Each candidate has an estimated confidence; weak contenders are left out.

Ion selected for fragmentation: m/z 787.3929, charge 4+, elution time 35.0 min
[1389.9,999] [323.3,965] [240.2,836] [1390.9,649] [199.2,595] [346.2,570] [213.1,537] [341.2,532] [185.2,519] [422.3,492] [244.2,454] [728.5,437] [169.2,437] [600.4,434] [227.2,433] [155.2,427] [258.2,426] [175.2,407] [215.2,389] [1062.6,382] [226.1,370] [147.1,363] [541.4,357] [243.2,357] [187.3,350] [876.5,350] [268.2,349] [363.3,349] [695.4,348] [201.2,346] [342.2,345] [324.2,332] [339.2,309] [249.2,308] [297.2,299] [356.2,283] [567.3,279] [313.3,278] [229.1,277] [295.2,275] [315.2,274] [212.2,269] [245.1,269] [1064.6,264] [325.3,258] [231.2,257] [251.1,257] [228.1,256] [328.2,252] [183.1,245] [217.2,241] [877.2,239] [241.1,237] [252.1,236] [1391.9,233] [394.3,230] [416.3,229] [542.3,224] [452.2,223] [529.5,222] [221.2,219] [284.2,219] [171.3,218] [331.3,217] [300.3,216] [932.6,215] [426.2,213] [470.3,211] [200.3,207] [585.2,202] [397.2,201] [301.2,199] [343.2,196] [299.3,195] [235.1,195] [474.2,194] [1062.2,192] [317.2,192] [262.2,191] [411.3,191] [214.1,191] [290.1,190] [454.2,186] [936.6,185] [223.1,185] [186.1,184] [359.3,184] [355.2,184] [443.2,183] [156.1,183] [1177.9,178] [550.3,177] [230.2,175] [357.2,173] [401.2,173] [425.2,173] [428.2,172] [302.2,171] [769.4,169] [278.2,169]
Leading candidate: EQTEDPGPAVIEEPQHPDLGAAHQALLQR (prob. 90%)
Modified residues: none
Mass error: -0.1 ppm
Share of listed intensity explained: 23%
Bond coverage: 12 of 28
Species: Apis mellifera
Neutral mass: 3145.542 Da
Fragment assignments: 175.2 y1, 416.3 y3, 529.5 y4, 600.4 y5, 728.5 y6, 936.6 y8, 1064.6 y10, 1177.9 y11, 1389.9 y13, 876.5 y16++, 258.2 b2, 359.3 b3, 240.2 b2-H2O, 341.2 b3-H2O, 470.3 b4-H2O, 331.3 a3, 1390.9 y13 isotope

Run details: Material from Apis mellifera was analysed. Protease: trypsin. Instrument: Orbitrap Exploris 240 (fragmentation by HCD). Fragments were measured at unit resolution, so match them within 0.5 m/z.